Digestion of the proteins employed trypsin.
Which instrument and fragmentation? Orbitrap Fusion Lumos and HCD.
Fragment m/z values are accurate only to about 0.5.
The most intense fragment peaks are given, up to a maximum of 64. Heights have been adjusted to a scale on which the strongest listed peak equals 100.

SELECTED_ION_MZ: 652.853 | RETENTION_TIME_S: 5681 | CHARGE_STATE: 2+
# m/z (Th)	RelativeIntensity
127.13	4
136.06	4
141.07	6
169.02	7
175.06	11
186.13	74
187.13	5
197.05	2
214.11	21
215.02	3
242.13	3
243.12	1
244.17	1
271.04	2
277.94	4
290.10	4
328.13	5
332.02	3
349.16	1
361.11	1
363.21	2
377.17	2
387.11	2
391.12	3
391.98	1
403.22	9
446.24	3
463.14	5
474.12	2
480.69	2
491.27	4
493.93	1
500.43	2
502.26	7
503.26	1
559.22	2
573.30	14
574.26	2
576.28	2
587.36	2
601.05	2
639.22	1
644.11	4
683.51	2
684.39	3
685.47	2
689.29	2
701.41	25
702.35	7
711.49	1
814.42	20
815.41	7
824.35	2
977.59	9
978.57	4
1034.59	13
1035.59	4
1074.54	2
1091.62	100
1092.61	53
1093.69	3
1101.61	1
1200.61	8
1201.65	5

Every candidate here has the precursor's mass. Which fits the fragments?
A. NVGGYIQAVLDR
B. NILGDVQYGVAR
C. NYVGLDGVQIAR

Option A: NVGGYIQAVLDR. The b and y ions that match come to 14 for A, 1 for B and 3 for C.

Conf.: almost certain
Peak labels:
136.06,immonium Y
175.06,y(1)
186.13,a(2)
197.05,b(2)-NH3
214.11,b(2)
271.04,b(3)
290.10,y(2)
328.13,b(4)
403.22,y(3)
463.14,a(5)
491.27,b(5)
502.26,y(4)
503.26,y(4) 13C
573.30,y(5)
574.26,y(5) 13C
683.51,y(6)-H2O
684.39,y(6)-NH3
685.47,y(6)-NH3 13C
701.41,y(6)
702.35,y(6) 13C
814.42,y(7)
815.41,y(7) 13C
977.59,y(8)
978.57,y(8) 13C
1034.59,y(9)
1035.59,y(9) 13C
1074.54,y(10)-NH3
1091.62,y(10)
1092.61,y(10) 13C